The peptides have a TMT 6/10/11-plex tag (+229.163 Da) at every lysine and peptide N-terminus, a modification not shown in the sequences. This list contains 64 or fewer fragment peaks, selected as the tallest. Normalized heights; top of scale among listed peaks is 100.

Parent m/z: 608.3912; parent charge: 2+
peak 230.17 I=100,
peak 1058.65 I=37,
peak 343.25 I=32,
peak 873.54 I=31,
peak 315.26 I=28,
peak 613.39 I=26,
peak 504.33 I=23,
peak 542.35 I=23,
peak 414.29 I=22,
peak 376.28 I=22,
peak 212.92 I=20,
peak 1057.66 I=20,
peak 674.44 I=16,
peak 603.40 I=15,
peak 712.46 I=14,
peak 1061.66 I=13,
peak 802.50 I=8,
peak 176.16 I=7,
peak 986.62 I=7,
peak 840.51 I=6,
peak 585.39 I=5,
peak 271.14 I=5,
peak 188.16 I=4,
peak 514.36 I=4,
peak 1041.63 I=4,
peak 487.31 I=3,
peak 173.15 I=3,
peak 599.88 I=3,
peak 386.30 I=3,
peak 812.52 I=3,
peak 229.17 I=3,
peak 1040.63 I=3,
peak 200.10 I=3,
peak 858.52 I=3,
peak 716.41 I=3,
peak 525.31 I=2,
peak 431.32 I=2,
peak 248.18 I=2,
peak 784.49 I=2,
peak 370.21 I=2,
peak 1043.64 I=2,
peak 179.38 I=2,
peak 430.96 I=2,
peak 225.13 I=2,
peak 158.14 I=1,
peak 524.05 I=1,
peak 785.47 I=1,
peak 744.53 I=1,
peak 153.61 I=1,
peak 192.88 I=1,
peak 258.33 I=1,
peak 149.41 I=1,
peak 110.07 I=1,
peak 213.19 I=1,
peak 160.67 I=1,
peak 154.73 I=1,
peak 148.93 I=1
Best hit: IAQAVQK, very high, 99%
Elemental formula: C49[13C]8H100N12[15N]2O14
Monoisotopic mass: 1214.7753 Da
Backbone bonds with an ion: 6 of 6
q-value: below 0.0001
From protein: Beta-enolase (ENO3, F7C959)
Protein positions: 342-348
Protein's organism: Equus caballus
Measured neutral mass: 1214.768 Da
Order taken from the database: none
Peak labels: 376.28 -> y1 +K, 504.33 -> y2 +Q, 603.40 -> y3 +V, 674.44 -> y4 +A, 802.50 -> y5 +Q, 873.54 -> y6 +A, 343.25 -> b1 +I, 414.29 -> b2 +A, 542.35 -> b3 +Q, 613.39 -> b4 +A, 712.46 -> b5 +V, 840.51 -> b6 +Q, 487.31 -> y2-NH3, 585.39 -> y3-H2O, 785.47 -> y5-NH3, 315.26 -> a1, 386.30 -> a2, 514.36 -> a3, 812.52 -> a6, 599.88 -> parent-NH3^2+, 200.10 -> internal AQ, 271.14 -> internal AQA, 370.21 -> internal AQAV, 230.17 -> tag ion

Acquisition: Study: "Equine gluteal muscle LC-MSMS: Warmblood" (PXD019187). The sample under study is from Equus caballus. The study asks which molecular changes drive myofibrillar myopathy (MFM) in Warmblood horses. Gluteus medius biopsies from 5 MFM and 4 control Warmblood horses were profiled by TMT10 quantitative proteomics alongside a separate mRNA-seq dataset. Experimental condition: strain: Warmblood; material: gluteus medius muscle; mixed groups: myofibrillar myopathy and control horses in one TMT10 set; extract: RIPA buffer protein extract, tryptic peptides. Proteins were subjected to digestion with trypsin. Acquired on Q Exactive HF.